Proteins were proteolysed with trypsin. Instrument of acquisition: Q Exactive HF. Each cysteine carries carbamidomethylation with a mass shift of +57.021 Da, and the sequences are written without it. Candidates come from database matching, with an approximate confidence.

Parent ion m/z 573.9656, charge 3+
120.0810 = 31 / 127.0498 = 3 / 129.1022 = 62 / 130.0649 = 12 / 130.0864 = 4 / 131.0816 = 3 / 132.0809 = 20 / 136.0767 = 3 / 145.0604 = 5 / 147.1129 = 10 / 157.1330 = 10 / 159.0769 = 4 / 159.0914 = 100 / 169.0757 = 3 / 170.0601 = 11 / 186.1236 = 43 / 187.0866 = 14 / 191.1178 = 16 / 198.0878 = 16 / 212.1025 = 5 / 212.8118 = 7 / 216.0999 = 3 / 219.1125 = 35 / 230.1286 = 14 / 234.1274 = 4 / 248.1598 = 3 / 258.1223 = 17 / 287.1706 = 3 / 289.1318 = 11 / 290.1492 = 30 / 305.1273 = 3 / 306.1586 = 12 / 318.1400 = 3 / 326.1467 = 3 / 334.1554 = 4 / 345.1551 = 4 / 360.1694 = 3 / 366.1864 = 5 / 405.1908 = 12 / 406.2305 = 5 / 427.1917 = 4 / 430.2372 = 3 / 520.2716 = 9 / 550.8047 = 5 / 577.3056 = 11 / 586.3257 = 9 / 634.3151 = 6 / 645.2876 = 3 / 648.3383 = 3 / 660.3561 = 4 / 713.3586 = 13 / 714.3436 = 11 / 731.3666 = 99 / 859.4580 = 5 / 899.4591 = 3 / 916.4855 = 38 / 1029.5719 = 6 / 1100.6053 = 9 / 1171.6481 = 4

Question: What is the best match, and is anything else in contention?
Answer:
1. GSAWFAALGKPNNTGTK: 99%

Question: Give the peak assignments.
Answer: 120.08 = imm. F; 127.05 = b2-H2O; 129.10 = y1-H2O; 130.09 = y1-NH3; 131.08 = int. SA-CO; 145.06 = b2; 147.11 = y1; 159.08 = int. SA; 159.09 = imm. W; 186.12 = int. GK; 191.12 = int. FA-CO; 198.09 = b3-H2O; 212.10 = int. PN; 216.10 = b3; 219.11 = int. FA; 230.13 = int. AW-CO; 248.16 = y2; 258.12 = int. AW; 287.17 = y3-H2O; 290.15 = int. FAA; 306.16 = int. WF-CO; 326.15 = int. PNN; 334.16 = int. WF; 345.16 = int. SAW; 366.19 = y7++; 405.19 = int. AWF; 406.23 = y4; 427.19 = int. PNNT; 430.24 = y8++; 520.27 = y5; 550.80 = y11++; 586.33 = y12++; 634.32 = y6; 713.36 = y7-H2O; 714.34 = y7-NH3; 731.37 = y7; 859.46 = y8; 899.46 = y9-NH3; 916.49 = y9; 1029.57 = y10; 1100.61 = y11; 1171.65 = y12

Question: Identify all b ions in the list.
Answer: b2 and b3.

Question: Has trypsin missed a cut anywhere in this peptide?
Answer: None.